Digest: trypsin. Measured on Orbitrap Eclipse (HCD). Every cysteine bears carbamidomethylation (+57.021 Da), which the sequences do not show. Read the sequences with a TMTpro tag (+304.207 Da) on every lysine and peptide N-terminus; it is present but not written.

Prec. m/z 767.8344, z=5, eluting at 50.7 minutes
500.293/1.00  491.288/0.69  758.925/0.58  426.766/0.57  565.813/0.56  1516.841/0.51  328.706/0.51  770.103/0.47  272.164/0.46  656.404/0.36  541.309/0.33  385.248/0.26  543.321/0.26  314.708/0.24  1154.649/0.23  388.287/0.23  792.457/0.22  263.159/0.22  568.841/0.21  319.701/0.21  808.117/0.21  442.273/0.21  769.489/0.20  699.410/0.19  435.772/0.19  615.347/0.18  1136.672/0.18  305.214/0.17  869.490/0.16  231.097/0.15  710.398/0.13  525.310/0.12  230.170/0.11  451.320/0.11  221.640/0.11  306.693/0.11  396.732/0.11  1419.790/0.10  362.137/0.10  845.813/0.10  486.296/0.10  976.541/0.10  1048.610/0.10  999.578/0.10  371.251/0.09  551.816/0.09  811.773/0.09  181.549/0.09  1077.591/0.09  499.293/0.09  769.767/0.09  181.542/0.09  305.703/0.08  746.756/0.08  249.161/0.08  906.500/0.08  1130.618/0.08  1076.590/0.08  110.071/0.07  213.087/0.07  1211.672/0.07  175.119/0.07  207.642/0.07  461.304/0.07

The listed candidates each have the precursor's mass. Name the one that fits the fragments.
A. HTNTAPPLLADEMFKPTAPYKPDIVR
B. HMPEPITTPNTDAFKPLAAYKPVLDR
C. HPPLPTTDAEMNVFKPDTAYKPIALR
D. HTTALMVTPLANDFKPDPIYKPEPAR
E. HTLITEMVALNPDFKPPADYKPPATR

Which one? E, HTLITEMVALNPDFKPPADYKPPATR. Matched b and y fragment ions: 5 for A, 3 for B, 4 for C, 5 for D and 30 for E.

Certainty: firm, 99%
Annotation: 110.071 imm(H), 175.119 y1+, 213.087 int. PD, 221.640 b1++, 231.097 int. TE, 263.159 b2-H2O++, 272.164 b2++, 305.214 intact tag, 319.701 b3-H2O++, 328.706 b3++, 362.137 int. TEM, 385.248 b4++, 426.766 b5-H2O++, 435.772 b5++, 442.273 b1+, 491.288 b6-H2O++, 500.293 b6++, 525.310 b2-H2O+, 541.309 y5+, 543.321 b2+, 565.813 b7++, 568.841 y7++, 615.347 b8++, 656.404 b3+, 699.410 y13+++, 710.398 y10++, 758.925 y11++, 769.489 b4+, 770.103 y15+++, 792.457 int. PDFK, 808.117 y16+++, 845.813 y17+++, 869.490 y18+++, 976.541 int. PPADYK, 999.578 b6+, 1048.610 y13++, 1130.618 b7+, 1136.672 y7+, 1154.649 y15++, 1211.672 y16++, 1419.790 y10+, 1516.841 y11+